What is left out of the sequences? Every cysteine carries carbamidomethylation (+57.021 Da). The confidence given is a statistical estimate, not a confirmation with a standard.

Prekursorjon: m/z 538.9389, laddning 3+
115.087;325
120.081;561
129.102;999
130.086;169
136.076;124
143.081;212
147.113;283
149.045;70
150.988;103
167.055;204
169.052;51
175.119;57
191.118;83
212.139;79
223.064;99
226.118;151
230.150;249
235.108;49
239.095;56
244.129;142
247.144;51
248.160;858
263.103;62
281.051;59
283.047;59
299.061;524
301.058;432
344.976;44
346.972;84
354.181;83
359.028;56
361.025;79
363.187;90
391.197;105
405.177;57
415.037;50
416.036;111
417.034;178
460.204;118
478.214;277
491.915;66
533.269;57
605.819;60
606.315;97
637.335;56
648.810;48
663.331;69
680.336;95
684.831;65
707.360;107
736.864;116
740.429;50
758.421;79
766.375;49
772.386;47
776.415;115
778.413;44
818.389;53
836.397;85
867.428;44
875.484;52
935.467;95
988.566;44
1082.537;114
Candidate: AAFDKFVETKN[+0.9840]DTK
Confidence: 0.99
Elemental formula: C72H111N17O25; Precursor mass error: +0.7 ppm; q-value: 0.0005; From protein: Pyruvate:ferredoxin oxidoreductase (nifJ, C7GD83); Organism: Roseburia intestinalis; Measured neutral mass: 1613.795 Da
Fragment matches: 129.10 [y1-18], 248.16 [y2], 120.08 [imm F], 115.09 [a2], 147.11 [y1], 478.21 [y4], 230.15 [y2-18], 143.08 [b2], 130.09 [y1-17], 244.13 [DK internal], 460.20 [y4-18], 736.86 [y12^2], 1082.54 [y9], 707.36 [y6], 391.20 [FDK internal], 606.32 [y5], 935.47 [y8], 680.34 [b6], 363.19 [y3], 836.40 [y7], 354.18 [y6^2], 663.33 [y11^2], 263.10 [FD internal], 605.82 [y10^2], 405.18 [b4], 533.27 [b5], 818.39 [y7-18], 247.14 [FV internal], 235.11 [FD-28 internal], 772.39 [y13^2]

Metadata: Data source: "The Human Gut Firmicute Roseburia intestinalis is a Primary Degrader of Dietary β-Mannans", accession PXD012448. The sample was obtained from Roseburia intestinalis L1-82. Recorded for this sample: strain: L1-82; genome: PRJNA30005; medium: YCFA with 0.5% glucose; time: mid-exponential phase. For digestion, trypsin was used. MS2 spectra: HCD, acquired on Q Exactive.